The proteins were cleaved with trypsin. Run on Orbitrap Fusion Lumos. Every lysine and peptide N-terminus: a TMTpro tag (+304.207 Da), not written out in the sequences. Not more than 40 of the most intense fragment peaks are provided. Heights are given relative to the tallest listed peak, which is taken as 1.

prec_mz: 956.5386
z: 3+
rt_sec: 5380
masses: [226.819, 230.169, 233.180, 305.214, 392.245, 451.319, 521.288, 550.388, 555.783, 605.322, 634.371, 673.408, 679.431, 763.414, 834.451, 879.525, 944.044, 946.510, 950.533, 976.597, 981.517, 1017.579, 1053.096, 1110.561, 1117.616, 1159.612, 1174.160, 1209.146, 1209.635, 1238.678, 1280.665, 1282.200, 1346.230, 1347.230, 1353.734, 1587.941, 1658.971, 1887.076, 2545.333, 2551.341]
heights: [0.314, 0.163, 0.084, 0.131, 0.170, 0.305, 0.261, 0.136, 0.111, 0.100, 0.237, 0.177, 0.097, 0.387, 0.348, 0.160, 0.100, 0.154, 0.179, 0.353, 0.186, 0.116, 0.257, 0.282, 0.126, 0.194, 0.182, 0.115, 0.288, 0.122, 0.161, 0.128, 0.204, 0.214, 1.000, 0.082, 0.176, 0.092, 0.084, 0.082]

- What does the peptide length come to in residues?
  It has 20 residues.

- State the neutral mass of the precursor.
  (m/z − 1.00728) × 3 = 2866.594 Da.

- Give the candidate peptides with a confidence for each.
  SELEAFEVALENVRPTVEVK - 0.99

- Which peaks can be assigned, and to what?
  - 305.214: intact tag
- 392.245: b1
- 451.319: y1
- 521.288: b2
- 550.388: y2
- 634.371: b3
- 673.408: y9^2
- 679.431: y3
- 763.414: b4
- 834.451: b5
- 879.525: y13^2
- 944.044: y14^2
- 946.510: b14^2
- 950.533: parent-18^3
- 976.597: y6
- 981.517: b6
- 1017.579: y15^2
- 1053.096: y16^2
- 1110.561: b7
- 1117.616: y17^2
- 1159.612: b18^2
- 1174.160: y18^2
- 1209.146: b19^2
- 1209.635: b8
- 1238.678: y19^2
- 1280.665: b9
- 1587.941: y11
- 1658.971: y12
- 1887.076: y14

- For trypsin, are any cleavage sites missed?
  It has none.

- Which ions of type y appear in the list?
  y1, y2, y3, y6, y9, y11, y12, y13, y14, y15, y16, y17, y18 and y19.

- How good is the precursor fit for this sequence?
  That is an error of +0.1 ppm, since the calculated m/z is 956.5385.